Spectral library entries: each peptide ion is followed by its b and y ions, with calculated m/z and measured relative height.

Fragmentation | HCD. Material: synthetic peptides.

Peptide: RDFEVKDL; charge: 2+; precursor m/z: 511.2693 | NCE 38
1) m/z: 890.44 | abundance: 30 | annotation: b7
2) m/z: 775.41 | abundance: 150 | annotation: b6
3) m/z: 647.31 | abundance: 300 | annotation: b5
4) m/z: 548.25 | abundance: 999 | annotation: b4
5) m/z: 445.72 | abundance: 160 | annotation: b7++
6) m/z: 419.20 | abundance: 110 | annotation: b3
7) m/z: 375.22 | abundance: 50 | annotation: y3
8) m/z: 272.14 | abundance: 80 | annotation: b2
9) m/z: 247.13 | abundance: 80 | annotation: y2
10) m/z: 132.10 | abundance: 70 | annotation: y1

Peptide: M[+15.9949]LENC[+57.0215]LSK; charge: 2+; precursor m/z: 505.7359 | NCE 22
1) m/z: 864.36 | abundance: 50 | annotation: b7
2) m/z: 863.43 | abundance: 190 | annotation: y7
3) m/z: 777.33 | abundance: 70 | annotation: b6
4) m/z: 750.35 | abundance: 999 | annotation: y6
5) m/z: 664.24 | abundance: 40 | annotation: b5
6) m/z: 621.30 | abundance: 450 | annotation: y5
7) m/z: 507.26 | abundance: 140 | annotation: y4
8) m/z: 504.21 | abundance: 60 | annotation: b4
9) m/z: 390.17 | abundance: 220 | annotation: b3
10) m/z: 375.68 | abundance: 30 | annotation: y6++
11) m/z: 347.23 | abundance: 100 | annotation: y3
12) m/z: 261.13 | abundance: 420 | annotation: b2
13) m/z: 234.14 | abundance: 370 | annotation: y2
14) m/z: 147.11 | abundance: 160 | annotation: y1

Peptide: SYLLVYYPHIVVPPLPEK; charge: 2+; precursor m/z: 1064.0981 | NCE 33
1) m/z: 1551.86 | abundance: 60 | annotation: y13
2) m/z: 1447.80 | abundance: 90 | annotation: b12
3) m/z: 1388.79 | abundance: 50 | annotation: y12
4) m/z: 1348.73 | abundance: 50 | annotation: b11
5) m/z: 1249.66 | abundance: 20 | annotation: b10
6) m/z: 1225.73 | abundance: 190 | annotation: y11
7) m/z: 1136.58 | abundance: 20 | annotation: b9
8) m/z: 991.62 | abundance: 40 | annotation: y9
9) m/z: 902.47 | abundance: 20 | annotation: b7
10) m/z: 878.53 | abundance: 60 | annotation: y8
11) m/z: 779.47 | abundance: 80 | annotation: y7
12) m/z: 776.43 | abundance: 10 | annotation: y13++
13) m/z: 739.40 | abundance: 60 | annotation: b6
14) m/z: 680.40 | abundance: 999 | annotation: y6
15) m/z: 613.37 | abundance: 40 | annotation: y11++
16) m/z: 583.34 | abundance: 40 | annotation: y5
17) m/z: 576.34 | abundance: 110 | annotation: b5
18) m/z: 564.84 | abundance: 20 | annotation: y10++
19) m/z: 477.27 | abundance: 220 | annotation: b4
20) m/z: 373.21 | abundance: 470 | annotation: y3
21) m/z: 364.19 | abundance: 519 | annotation: b3
22) m/z: 276.16 | abundance: 40 | annotation: y2
23) m/z: 251.10 | abundance: 270 | annotation: b2
24) m/z: 147.11 | abundance: 80 | annotation: y1

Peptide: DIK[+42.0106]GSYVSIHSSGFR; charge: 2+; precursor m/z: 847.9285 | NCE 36
1) m/z: 1466.74 | abundance: 70 | annotation: y13
2) m/z: 1296.63 | abundance: 979 | annotation: y12
3) m/z: 1239.61 | abundance: 290 | annotation: y11
4) m/z: 1152.58 | abundance: 370 | annotation: y10
5) m/z: 989.52 | abundance: 470 | annotation: y9
6) m/z: 890.45 | abundance: 999 | annotation: y8
7) m/z: 805.41 | abundance: 40 | annotation: b7
8) m/z: 803.42 | abundance: 250 | annotation: y7
9) m/z: 733.87 | abundance: 50 | annotation: y13++
10) m/z: 690.33 | abundance: 689 | annotation: y6
11) m/z: 553.27 | abundance: 420 | annotation: y5
12) m/z: 543.28 | abundance: 50 | annotation: b5
13) m/z: 466.24 | abundance: 150 | annotation: y4
14) m/z: 456.25 | abundance: 60 | annotation: b4
15) m/z: 399.22 | abundance: 330 | annotation: b3
16) m/z: 379.21 | abundance: 70 | annotation: y3
17) m/z: 229.12 | abundance: 130 | annotation: b2
18) m/z: 175.12 | abundance: 230 | annotation: y1

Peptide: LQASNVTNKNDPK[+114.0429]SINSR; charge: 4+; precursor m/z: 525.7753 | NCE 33
1) m/z: 1185.59 | abundance: 30 | annotation: b11
2) m/z: 1144.57 | abundance: 70 | annotation: y9
3) m/z: 1030.53 | abundance: 60 | annotation: y8
4) m/z: 929.97 | abundance: 20 | annotation: y16++
5) m/z: 915.50 | abundance: 270 | annotation: y7
6) m/z: 894.45 | abundance: 60 | annotation: y15++
7) m/z: 850.94 | abundance: 60 | annotation: y14++
8) m/z: 818.45 | abundance: 90 | annotation: y6
9) m/z: 793.92 | abundance: 80 | annotation: y13++
10) m/z: 744.38 | abundance: 360 | annotation: y12++
11) m/z: 693.86 | abundance: 140 | annotation: y11++
12) m/z: 641.82 | abundance: 10 | annotation: b12++
13) m/z: 636.84 | abundance: 80 | annotation: y10++
14) m/z: 620.32 | abundance: 30 | annotation: y16+++
15) m/z: 613.33 | abundance: 40 | annotation: b6
16) m/z: 593.30 | abundance: 40 | annotation: b11++
17) m/z: 576.31 | abundance: 729 | annotation: y5
18) m/z: 572.79 | abundance: 20 | annotation: y9++
19) m/z: 515.77 | abundance: 30 | annotation: y8++
20) m/z: 514.26 | abundance: 60 | annotation: b5
21) m/z: 489.28 | abundance: 180 | annotation: y4
22) m/z: 458.25 | abundance: 999 | annotation: y7++
23) m/z: 409.73 | abundance: 30 | annotation: y6++
24) m/z: 376.19 | abundance: 190 | annotation: y3
25) m/z: 313.19 | abundance: 60 | annotation: b3
26) m/z: 262.15 | abundance: 30 | annotation: y2
27) m/z: 242.15 | abundance: 300 | annotation: b2
28) m/z: 175.12 | abundance: 30 | annotation: y1